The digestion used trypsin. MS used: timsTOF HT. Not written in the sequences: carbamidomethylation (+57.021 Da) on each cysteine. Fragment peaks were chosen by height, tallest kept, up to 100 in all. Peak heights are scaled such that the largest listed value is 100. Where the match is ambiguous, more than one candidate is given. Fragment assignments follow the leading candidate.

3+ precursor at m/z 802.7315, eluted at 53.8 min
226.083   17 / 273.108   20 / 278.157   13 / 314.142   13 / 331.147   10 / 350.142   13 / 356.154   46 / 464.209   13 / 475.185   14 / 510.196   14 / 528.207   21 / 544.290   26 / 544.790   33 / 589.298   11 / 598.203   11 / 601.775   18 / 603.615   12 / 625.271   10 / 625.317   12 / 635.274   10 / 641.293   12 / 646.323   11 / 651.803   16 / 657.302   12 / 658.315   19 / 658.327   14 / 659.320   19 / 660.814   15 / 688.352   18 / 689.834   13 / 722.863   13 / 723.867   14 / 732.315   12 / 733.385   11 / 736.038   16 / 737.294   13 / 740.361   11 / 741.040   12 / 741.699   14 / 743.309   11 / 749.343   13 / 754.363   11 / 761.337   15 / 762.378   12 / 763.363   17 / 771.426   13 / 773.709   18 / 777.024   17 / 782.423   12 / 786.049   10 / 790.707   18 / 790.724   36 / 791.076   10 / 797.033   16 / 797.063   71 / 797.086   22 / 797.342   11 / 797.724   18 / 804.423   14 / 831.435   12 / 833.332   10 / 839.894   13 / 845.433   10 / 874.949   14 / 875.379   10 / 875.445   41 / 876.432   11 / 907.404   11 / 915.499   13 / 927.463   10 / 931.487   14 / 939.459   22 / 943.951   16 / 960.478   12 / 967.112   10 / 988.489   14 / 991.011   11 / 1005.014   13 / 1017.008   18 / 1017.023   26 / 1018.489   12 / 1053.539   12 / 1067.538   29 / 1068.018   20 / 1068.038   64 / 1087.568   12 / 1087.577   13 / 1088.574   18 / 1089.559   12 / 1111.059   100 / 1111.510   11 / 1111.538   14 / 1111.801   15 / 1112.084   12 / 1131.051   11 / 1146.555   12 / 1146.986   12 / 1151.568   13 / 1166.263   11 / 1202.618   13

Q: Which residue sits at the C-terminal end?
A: That is lysine (K).

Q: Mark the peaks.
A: 1087.568: y9; 544.290: y9(2+); 723.867: y12(2+) +PFD; 831.435: y14(2+) +SK; 874.949: y15(2+) +S; 931.487: y16(2+) +I; 988.489: y17(2+) +N; 1017.008: y18(2+) +G; 1067.538: y19(2+) +T; 1111.059: y20(2+) +S; 741.040: y20(3+); 1146.555: y21(2+) +A; 658.315: b7; 960.478: b10 +SSK; 839.894: b16(2+); 356.154: b4-H2O; 528.207: b6-NH3; 641.293: b7-NH3; 651.803: b13-NH3(2+); 797.063: prec-NH3(3+); 475.185: int. DPFD; 544.790: y9(2+) M+1; 1068.038: y19(2+) M+1

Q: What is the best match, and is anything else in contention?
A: {"NASTGNISSKPFDPFDELEPIK": "99%"}